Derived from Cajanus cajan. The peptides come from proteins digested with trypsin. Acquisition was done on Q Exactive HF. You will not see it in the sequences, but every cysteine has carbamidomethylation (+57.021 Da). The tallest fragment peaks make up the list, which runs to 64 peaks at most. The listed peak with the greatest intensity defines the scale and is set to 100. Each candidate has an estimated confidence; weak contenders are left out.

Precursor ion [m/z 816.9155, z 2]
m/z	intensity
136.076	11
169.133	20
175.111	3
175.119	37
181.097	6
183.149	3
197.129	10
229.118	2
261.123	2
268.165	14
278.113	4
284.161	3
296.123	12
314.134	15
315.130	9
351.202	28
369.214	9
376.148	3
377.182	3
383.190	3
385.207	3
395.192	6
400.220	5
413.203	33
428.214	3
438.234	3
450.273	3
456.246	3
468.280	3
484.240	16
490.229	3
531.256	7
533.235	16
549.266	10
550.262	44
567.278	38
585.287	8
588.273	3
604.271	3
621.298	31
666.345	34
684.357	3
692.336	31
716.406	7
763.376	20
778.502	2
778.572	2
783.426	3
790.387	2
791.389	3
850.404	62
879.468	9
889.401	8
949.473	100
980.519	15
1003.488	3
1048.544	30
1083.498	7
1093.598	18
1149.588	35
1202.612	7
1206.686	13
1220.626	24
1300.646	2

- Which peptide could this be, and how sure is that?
  (+42.01)-SSPVATVVSAAAPYDR
Estimated probability: 0.99

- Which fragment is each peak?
  949.473 → y9
850.404 → y8
550.262 → y4
567.278 → b6-H2O
175.119 → y1
1149.588 → y11
666.345 → b7-H2O
413.203 → b4
621.298 → y5
692.336 → y6
1048.544 → y10
1220.626 → y12
169.133 → int PV-CO
763.376 → y7
533.235 → y4-NH3
484.240 → b5
314.134 → b3
268.165 → int PVA
296.123 → b3-H2O
136.076 → imm(Y)
197.129 → int PV
369.214 → int PVAT
585.287 → b6
1202.612 → y12-H2O
395.192 → b4-H2O
385.207 → a4
468.280 → int PVATV
783.426 → b8
456.246 → a5
376.148 → int PYD
284.161 → int SPV
604.271 → y5-NH3
684.357 → b7
261.123 → int PY
Another precursor seems to contribute: AGADIILTYSALQAAR (2+), giving b4 315.130, b5 428.214, y7 716.406, y8 879.468, y9 980.519, y10 1093.598, y11 1206.686